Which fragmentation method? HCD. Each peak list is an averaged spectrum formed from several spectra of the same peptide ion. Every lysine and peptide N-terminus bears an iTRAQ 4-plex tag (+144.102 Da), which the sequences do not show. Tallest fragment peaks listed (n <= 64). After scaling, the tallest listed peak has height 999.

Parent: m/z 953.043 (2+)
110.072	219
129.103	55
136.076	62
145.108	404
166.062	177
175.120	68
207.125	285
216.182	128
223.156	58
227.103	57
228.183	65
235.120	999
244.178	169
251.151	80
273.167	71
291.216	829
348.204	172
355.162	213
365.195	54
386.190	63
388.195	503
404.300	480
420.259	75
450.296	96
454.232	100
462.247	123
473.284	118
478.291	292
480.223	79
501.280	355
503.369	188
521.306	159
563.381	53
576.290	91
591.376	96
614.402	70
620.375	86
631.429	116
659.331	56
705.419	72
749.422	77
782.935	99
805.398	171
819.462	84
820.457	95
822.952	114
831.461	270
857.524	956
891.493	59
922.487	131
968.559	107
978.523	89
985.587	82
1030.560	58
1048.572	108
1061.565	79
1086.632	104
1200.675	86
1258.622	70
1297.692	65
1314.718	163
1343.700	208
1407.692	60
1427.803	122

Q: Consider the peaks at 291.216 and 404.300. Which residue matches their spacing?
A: Taking the difference yields 113.084, in agreement with leucine or isoleucine (L/I), residue mass 113.084.

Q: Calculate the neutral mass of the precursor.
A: In daltons, 1904.071, from (m/z − 1.00728) × 2.

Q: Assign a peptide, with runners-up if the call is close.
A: VPHLNNTQPEQVLK
Chance of being right: 0.99

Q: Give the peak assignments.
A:
ion	m/z
internal PH	235.120
y6	857.524
y1	291.216
y2	404.300
intact tag	145.108
b3	478.291
internal PH-CO	207.125
y13 2+	831.461
immonium H	110.072
internal QPE	355.162
y3	503.369
internal PHL	348.204
b1	244.178
y10	1314.718
a1	216.182
internal PHLN	462.247
y11	1427.803
y4	631.429
y13-NH3 2+	822.952
b8	1048.572
y7-NH3	968.559
y8	1086.632
internal PEQV	454.232
y12 2+	782.935
a3	450.296
b4	591.376
internal PHLNN	576.290
y9	1200.675
b6	819.462
y7	985.587
internal HL	251.151
b5	705.419
y4-NH3	614.402
y10-NH3	1297.692
b8-H2O	1030.560
internal HL-CO	223.156
internal PE	227.103
internal HLN	365.195
a4	563.381

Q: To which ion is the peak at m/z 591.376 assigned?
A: m/z 591.376 is b4: the first 4 residues (VPHL), charge 1+.

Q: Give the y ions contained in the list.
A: y1, y2, y3, y4, y6, y7, y8, y9, y10, y11, y12 and y13.

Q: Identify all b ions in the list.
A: b1, b3, b4, b5, b6 and b8.